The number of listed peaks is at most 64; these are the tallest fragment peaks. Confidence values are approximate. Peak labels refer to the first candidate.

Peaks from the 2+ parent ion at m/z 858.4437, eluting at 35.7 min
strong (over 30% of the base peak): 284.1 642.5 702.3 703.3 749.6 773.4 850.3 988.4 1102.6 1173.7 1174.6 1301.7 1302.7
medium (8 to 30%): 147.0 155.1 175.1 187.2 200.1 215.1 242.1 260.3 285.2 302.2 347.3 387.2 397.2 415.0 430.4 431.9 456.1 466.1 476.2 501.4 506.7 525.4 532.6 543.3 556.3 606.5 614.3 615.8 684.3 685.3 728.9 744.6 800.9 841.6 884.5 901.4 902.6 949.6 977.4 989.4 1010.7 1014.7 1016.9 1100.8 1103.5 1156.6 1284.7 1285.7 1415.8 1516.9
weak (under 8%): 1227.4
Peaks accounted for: 702.3 [y6] | 1173.7 [y11] | 284.1 [b3-H2O] | 1102.6 [y10] | 1301.7 [y12] | 773.4 [y7] | 850.3 [p-NH3²⁺] | 1174.6 [y11 M+1] | 703.3 [y6 M+1] | 1302.7 [y12 M+1] | 988.4 [y9] | 901.4 [y8] | 1103.5 [y10 M+1] | 476.2 [y4] | 397.2 [b4-H2O] | 614.3 [b6] | 884.5 [y8-NH3] | 147.0 [y1] | 242.1 [y2-H2O] | 302.2 [b3] | 684.3 [y6-H2O] | 989.4 [y9 M+1] | 1014.7 [b10] | 347.3 [y3] | 415.0 [b4] | 387.2 [a4] | 1156.6 [y11-NH3] | 525.4 [b5-H2O] | 543.3 [b5] | 260.3 [y2]
Proposed sequence: ISTLQANSQAPEESIK
Confidence: near certain, 99%
Alternatives: n/a
Molecular formula: C72H122N20O28 | Theoretical neutral mass: 1714.8737 Da | Mass error: -0.5 ppm | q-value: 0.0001 | Protein match: FH1/FH2 domain-containing protein 3 (Fhod3, Q76LL6) | Protein positions: 875-890 | Observed mass: 1714.873 Da | Residues the ladder does not order: I1-T3, P11-E12

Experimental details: Source organism: Mus musculus. Conditions of this sample: strain: Swiss; material: brain synaptic membrane fraction; time: postnatal day 15; extract: immunoprecipitation, on-bead tryptic digest. Enzyme used for proteolysis: trypsin. Mass spectrometer Orbitrap Fusion Lumos, fragmentation HCD. MS2 resolution: low (0.5 m/z tolerance).